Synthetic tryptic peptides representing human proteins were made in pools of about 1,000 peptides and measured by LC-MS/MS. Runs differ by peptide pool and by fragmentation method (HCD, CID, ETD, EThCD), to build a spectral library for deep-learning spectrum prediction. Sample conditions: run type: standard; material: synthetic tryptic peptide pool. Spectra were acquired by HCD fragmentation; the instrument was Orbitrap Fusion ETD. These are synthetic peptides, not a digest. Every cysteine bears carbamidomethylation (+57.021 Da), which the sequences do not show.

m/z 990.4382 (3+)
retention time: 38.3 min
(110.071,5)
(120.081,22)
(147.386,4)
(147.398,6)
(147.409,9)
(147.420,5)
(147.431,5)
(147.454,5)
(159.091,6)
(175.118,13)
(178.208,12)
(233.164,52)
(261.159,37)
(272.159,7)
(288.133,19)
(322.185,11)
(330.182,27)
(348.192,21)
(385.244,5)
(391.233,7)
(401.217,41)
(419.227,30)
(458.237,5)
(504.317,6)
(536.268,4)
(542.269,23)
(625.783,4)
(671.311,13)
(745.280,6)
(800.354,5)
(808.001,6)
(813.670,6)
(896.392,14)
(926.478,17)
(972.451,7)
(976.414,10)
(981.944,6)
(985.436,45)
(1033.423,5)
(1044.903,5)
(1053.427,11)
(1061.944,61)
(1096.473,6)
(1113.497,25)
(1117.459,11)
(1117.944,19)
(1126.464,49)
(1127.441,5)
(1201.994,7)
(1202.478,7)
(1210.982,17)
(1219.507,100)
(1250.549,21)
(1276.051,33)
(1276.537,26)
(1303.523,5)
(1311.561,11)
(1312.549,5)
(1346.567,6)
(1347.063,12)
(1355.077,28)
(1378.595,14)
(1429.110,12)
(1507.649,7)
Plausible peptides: {"IFSAIWEGNCHFEQHQGQEEGYFR": "99%"}
PTMs: only the fixed ones; Calculated monoisotopic mass: 2968.2987 Da; Precursor error: -2.0 ppm; Share of listed intensity explained: 83%; Termini: one end was not made by the enzyme; Stretches of unproven order: I1-F2, H11-F12, G17-Q18, G21-Y22
Peak identities: 1219.507 (y19++) | 1061.944 (y17++) | 233.164 (a2) | 1126.464 (y18++) | 985.436 (y8) | 401.217 (b4-H2O) | 261.159 (b2) | 1276.051 (y20++) | 419.227 (b4) | 1355.077 (y22++) | 330.182 (b3-H2O) | 1276.537 (y20++ isotope) | 1113.497 (y9) | 542.269 (y4) | 120.081 (Imm-F) | 348.192 (b3) | 1250.549 (y10) | 1117.944 (y18-NH3++) | 1210.982 (y19-NH3++) | 896.392 (y14++) | 1378.595 (y11) | 671.311 (y5) | 175.118 (y1) | 1347.063 (y22-NH3++ isotope) | 1311.561 (y21++) | 322.185 (y2) | 1117.459 (y18-H2O++) | 1053.427 (y17-NH3++) | 976.414 (y15++) | 272.159 (internal SAI) | 1507.649 (y12) | 391.233 (a4) | 159.091 (Imm-W) | 1346.567 (y22-NH3++) | 1096.473 (y9-NH3) | 110.071 (Imm-H) | 1033.423 (y16++) | 800.354 (y6) | 458.237 (internal SAIW) | 625.783 (y10++)